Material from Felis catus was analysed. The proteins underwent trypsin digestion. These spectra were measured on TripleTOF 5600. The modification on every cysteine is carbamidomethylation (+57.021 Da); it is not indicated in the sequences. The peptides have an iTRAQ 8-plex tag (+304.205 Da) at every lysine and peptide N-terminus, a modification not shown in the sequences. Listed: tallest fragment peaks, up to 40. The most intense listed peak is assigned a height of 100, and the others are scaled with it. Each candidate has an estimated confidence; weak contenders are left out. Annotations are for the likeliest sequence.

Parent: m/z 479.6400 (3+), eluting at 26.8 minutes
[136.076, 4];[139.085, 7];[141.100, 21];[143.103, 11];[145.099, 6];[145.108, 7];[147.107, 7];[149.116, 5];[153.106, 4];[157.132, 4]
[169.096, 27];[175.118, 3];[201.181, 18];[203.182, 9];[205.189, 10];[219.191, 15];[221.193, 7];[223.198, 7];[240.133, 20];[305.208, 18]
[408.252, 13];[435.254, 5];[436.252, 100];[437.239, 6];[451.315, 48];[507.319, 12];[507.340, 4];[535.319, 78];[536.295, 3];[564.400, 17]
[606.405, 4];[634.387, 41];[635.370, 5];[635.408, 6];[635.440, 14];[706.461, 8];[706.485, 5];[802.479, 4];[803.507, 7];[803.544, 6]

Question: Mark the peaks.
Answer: y1 +K at 451.32 | y2 +L at 564.40 | y3 +A at 635.44 | y4 +A at 706.49 | b1 +M at 436.25 | b2 +V at 535.32 | b3 +V at 634.39 | b5 +PA at 802.48 | a1 at 408.25 | a2 at 507.32 | internal PA at 169.10 | internal PAA at 240.13

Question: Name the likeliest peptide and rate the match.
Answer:
1. MVVPAALK	firm

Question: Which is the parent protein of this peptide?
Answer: 60S ribosomal protein L13a (SMIM15, A0ABI7ZBJ2), residues 46 to 53.

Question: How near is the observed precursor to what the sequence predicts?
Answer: With a calculated m/z of 479.6421, the error comes to -4.5 ppm.